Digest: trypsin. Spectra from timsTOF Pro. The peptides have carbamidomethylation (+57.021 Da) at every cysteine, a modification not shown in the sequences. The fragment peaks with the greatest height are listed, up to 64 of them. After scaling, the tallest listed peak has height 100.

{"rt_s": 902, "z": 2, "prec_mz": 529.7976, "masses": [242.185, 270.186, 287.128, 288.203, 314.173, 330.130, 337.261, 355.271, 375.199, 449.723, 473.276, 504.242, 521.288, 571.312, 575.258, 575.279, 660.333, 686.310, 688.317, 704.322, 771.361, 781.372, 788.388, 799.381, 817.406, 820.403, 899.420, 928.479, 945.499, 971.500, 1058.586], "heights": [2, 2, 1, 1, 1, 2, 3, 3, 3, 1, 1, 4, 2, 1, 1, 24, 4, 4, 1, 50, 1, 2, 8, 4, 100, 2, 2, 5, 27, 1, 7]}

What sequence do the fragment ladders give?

Precursor neutral mass is 1057.581 Da (m/z 529.7976, charge state 2+).

The y ions, taken from the C-terminus, build up from water plus a proton (19.018):
y? 375.199: +356.181 = residues not identified by this step
y? 504.242: +129.043 = E
y? 575.279: +71.037 = A
y? 704.322: +129.043 = E
y? 817.406: +113.084 = L/I
y? 945.499: +128.093 = K
End of the y ladder to MH+: 113.09 = L/I

b series, reading in from the N-terminus, initial value a proton (1.007):
b2 242.185: +241.178 = a gap consistent with K + L/I
b3 355.271: +113.086 = L/I

What the steps support is LKLEAE[gap 356.181]; they leave the rest open. L is written for L/I.

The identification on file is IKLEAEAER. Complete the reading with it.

356.181 Da is AER, whose residues add up to 356.181.
Total: 1057.577 Da calculated, 1057.581 Da from the precursor.

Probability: 0.99
Peak annotations:
- 242.185: b2
- 314.173: internal-LEA
- 330.130: internal-EAE
- 337.261: b3-H2O
- 355.271: b3
- 375.199: y3
- 504.242: y4
- 521.288: prec-NH3++
- 575.279: y5
- 686.310: y6-H2O
- 704.322: y6
- 817.406: y7
- 928.479: y8-NH3
- 945.499: y8
- 1058.586: prec